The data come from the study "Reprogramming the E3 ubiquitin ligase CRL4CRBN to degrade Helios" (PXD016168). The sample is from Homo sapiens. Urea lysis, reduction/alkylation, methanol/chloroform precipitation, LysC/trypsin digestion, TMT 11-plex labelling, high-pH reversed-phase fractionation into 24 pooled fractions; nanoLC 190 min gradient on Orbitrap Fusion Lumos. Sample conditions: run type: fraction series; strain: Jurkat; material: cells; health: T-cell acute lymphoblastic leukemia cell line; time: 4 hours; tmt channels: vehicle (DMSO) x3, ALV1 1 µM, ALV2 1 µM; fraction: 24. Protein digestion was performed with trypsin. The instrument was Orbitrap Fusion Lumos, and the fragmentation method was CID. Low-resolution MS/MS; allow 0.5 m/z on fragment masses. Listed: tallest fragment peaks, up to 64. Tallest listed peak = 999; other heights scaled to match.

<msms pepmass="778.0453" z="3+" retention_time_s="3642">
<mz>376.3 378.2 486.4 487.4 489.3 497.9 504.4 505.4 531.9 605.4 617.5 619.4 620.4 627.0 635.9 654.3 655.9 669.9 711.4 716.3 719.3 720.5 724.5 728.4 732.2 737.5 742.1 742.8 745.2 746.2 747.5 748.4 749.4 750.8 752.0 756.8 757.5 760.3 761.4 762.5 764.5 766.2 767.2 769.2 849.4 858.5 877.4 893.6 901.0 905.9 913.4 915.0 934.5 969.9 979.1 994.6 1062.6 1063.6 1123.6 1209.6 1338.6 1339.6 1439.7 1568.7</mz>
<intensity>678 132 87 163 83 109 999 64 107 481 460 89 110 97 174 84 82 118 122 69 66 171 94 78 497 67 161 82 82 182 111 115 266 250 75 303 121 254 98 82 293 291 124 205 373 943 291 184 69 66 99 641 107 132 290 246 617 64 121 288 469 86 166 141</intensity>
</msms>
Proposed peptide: (+229.16)-DM(+15.99)QEQGQFETEM(+15.99)LQK(+229.16)
Match probability: 99%
Modifications: a TMT 6/10/11-plex tag on the N-terminus, oxidation on M2, oxidation on M12 and a TMT 6/10/11-plex tag on K15
Molecular formula: C92[13C]8H160N22[15N]2O35S2
Precursor error: +0.5 ppm
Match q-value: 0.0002
Organism: Homo sapiens
Fragment ions: y1 (376.3), y2-H2O (486.4), y2-NH3 (487.4), y6 2+ (497.9), y2 (504.4), y2 isotope (505.4), b7 2+ (531.9), b8 2+ (605.4), y3 (617.5), b3 (620.4), y8-H2O 2+ (627.0), y8 2+ (635.9), b9 2+ (669.9), b10-H2O 2+ (711.4), y10-H2O 2+ (719.3), b10 2+ (720.5), y10 2+ (728.4), y4-NH3 (747.5), b4 (749.4), y4 (764.5), b12-H2O 2+ or a5 (849.4), b12 2+ (858.5), b5 (877.4), y5 (893.6), b13-H2O 2+ (905.9), b13 2+ (915.0), b6 (934.5), b14-H2O 2+ (969.9), b14 2+ (979.1), y6 (994.6), b7 (1062.6), b7 isotope (1063.6), y7 (1123.6), b8 (1209.6), b9 (1338.6), b9 isotope (1339.6), b10 (1439.7), b11 (1568.7)